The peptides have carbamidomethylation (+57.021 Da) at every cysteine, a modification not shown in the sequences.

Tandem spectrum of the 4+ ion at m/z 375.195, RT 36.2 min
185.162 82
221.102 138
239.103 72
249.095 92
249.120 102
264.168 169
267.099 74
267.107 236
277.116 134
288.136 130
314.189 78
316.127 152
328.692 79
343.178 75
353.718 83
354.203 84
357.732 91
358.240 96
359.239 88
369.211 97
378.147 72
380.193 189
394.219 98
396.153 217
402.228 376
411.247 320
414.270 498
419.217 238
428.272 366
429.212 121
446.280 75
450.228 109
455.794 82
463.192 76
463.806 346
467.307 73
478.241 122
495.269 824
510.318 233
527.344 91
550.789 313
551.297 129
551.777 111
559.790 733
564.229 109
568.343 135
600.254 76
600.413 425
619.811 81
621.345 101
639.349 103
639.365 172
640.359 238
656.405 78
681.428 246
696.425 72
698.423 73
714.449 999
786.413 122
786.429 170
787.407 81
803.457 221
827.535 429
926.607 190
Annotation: 428.272 -> y3 +PRR; 527.344 -> y4 +V; 328.692 -> y5^2 +E; 803.457 -> y6 +F; 402.228 -> y6^2; 495.269 -> y7^2 +W; 559.790 -> y8^2 +E; 419.217 -> y9^3 +H; 380.193 -> b3 +IEH; 314.189 -> y2-17; 411.247 -> y3-17; 510.318 -> y4-17; 639.349 -> y5-17; 786.429 -> y6-17; 550.789 -> y8-18^2; 619.811 -> y9-17^2; 396.153 -> internal-EHE; 600.254 -> internal-HEWF
First choice: IEHEWFEVPRR - 0.99
Formula: C69H100N20O18; Matched intensity: 39%; Bond coverage: 7 of 10; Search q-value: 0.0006; Protein: Dihydromethanophenazine:CoB--CoM heterodisulfide reductase subunit D (NEF87_004857, A0ABY6HYH4); Residues: 338-348; Stretches of unproven order: I1-E2, P9-R11

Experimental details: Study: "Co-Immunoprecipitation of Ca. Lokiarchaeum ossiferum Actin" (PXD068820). Derived from Candidatus Lokiarchaeum ossiferum. Conditions of this sample: material: formaldehyde-crosslinked cell lysate; treatment: IgG beads (control); extract: immunoprecipitation, on-bead digest. Digested with trypsin. Instrument for these spectra: timsTOF HT.